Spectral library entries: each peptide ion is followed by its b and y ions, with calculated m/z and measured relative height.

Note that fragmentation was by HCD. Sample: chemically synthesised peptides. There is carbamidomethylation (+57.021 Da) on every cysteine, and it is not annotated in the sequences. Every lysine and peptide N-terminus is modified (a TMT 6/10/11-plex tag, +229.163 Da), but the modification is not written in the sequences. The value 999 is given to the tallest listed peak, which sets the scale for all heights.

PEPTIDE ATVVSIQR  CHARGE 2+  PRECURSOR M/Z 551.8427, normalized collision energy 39
(175.119,999) [y1]; (301.207,380) [b1]; (303.178,100) [y2]; (402.255,290) [b2]; (416.262,60) [y3];
(501.323,609) [b3]; (503.294,130) [y4]; (600.392,639) [b4]; (602.362,200) [y5]; (687.424,959) [b5];
(701.430,140) [y6]; (800.508,180) [b6]; (802.478,340) [y7]; (928.567,140) [b7]

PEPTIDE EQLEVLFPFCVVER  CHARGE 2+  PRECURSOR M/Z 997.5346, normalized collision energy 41
(175.119,519) [y1]; (304.162,70) [y2]; (359.213,629) [b1]; (403.230,70) [y3]; (487.271,669) [b2];
(502.298,80) [y4]; (600.355,320) [b3]; (662.329,60) [y5]; (729.398,999) [b4]; (809.397,30) [y6];
(828.466,709) [b5]; (906.450,310) [y7]; (941.551,509) [b6]; (1053.519,160) [y8]; (1088.619,210) [b7];
(1166.603,170) [y9]; (1265.671,160) [y10]; (1394.714,110) [y11]; (1507.798,70) [y12]; (1635.856,40) [y13]

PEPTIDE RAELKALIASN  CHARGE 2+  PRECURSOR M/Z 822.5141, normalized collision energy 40
(133.061,100) [y1]; (220.093,90) [y2]; (291.130,20) [y3]; (386.271,210) [b1]; (457.308,40) [b2];
(528.850,250) [b5++]; (564.369,679) [b6++]; (586.351,150) [b3]; (620.911,999) [b7++]; (677.453,490) [b8++];
(699.435,90) [b4]; (712.971,170) [b9++]; (756.487,90) [b10++]; (945.593,20) [y7]; (1056.693,30) [b5];
(1058.677,20) [y8]; (1127.730,20) [b6]; (1240.814,40) [b7]